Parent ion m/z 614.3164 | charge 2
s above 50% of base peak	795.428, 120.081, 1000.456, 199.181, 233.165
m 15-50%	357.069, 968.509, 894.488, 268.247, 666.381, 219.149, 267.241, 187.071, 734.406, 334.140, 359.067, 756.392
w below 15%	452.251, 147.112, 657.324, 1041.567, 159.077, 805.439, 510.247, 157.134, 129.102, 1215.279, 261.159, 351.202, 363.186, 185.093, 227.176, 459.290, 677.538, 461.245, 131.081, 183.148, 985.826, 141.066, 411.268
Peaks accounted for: 147.112 = y1 +K; 351.202 = y3 +GF; 452.251 = y4 +T; 666.381 = y6 +TL; 795.428 = y7 +E; 894.488 = y8 +V; 1041.567 = y9 +F; 187.071 = b2 +GE; 334.140 = b3 +F; 129.102 = y1-H2O; 159.077 = a2; 120.081 = immonium F
Leading candidate: GEFVETLTGFK (99%)
Chemical formula: C57H86N12O18
Intensity explained: 39%
Bonds covered: 7 of 10
Order not fixed by the main ion series: G1-E2, T6-L7, G9-F10

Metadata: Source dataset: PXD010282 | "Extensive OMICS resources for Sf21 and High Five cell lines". Species in the dataset: Spodoptera frugiperda and Trichoplusia ni. The sample: strain: High Five; material: cells; extract: tryptic peptides, high pH reversed-phase prefractionated; method: MaxQuant Andromeda peak list, HCD FTMS. The peptides result from digestion with trypsin. These are deconvoluted peaks, so an ion of higher charge, the precursor included, can appear at its 1+ m/z.